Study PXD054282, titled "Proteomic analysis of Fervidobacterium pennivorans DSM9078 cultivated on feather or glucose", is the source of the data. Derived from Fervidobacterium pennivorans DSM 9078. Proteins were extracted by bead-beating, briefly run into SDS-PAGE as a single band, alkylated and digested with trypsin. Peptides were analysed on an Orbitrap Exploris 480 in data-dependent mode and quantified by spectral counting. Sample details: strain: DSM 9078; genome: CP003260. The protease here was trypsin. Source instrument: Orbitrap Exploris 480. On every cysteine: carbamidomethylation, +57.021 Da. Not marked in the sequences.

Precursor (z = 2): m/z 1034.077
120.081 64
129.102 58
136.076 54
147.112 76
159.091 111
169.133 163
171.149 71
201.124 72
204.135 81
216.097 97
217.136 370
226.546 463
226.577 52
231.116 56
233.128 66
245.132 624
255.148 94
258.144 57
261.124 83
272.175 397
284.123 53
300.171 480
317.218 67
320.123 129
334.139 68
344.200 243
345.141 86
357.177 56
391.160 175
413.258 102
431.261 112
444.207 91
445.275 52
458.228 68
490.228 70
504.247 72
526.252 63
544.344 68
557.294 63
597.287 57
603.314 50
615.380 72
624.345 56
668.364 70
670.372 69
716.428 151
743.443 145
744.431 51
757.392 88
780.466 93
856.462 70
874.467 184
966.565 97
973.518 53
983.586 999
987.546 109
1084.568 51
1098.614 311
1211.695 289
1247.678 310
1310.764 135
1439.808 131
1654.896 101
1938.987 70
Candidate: WLLSQEVIDPGITALNLGK
Est. probability: 99%
Alternatives: nothing close
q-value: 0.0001
Protein: ABC-type dipeptide transport system, periplasmic component (Ferpe_1462, H9UDD8)
Residues: 184-202
Organism: Fervidobacterium pennivorans
Ion assignments: 147.112 (y1+) | 204.135 (y2+) | 317.218 (y3+) | 431.261 (y4+) | 544.344 (y5+) | 615.380 (y6+) | 716.428 (y7+) | 983.586 (y10+) | 1098.614 (y11+) | 1211.695 (y12+) | 1310.764 (y13+) | 1439.808 (y14+) | 1654.896 (y16+) | 300.171 (b2+) | 413.258 (b3+) | 757.392 (b6+) | 856.462 (b7+) | 1084.568 (b9+) | 129.102 (y1-H2O+) | 966.565 (y10-NH3+) | 272.175 (a2+) | 201.124 (int LS) | 216.097 (int SQ) | 345.141 (int SQE) | 357.177 (int QEV) | 444.207 (int SQEV) | 458.228 (int LSQE) | 159.091 (imm W)